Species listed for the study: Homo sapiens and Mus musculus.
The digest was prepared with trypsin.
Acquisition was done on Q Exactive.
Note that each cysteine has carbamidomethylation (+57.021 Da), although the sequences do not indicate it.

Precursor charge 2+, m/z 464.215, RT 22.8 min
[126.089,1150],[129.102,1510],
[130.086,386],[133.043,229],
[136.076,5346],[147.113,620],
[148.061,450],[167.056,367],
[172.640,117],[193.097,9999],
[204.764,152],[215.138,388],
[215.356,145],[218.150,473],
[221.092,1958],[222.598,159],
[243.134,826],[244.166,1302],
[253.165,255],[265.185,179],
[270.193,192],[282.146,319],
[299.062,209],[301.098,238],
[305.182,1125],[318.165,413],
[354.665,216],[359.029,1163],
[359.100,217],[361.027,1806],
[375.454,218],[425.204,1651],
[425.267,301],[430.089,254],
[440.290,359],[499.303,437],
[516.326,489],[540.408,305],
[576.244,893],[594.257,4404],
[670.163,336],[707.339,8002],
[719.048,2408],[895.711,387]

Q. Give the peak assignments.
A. {"129.102": "y(1)-H2O", "130.086": "y(1)-NH3", "133.043": "Imm-C(cam)", "136.076": "Imm-Y", "147.113": "y(1)", "193.097": "a(2)", "215.138": "int. LE-CO", "218.150": "y(2)", "221.092": "b(2)", "243.134": "int. LE", "305.182": "y(3)", "576.244": "y(5)-H2O", "594.257": "y(5)", "707.339": "y(6)"}

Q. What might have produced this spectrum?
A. GYLECSAK (prob. 99%)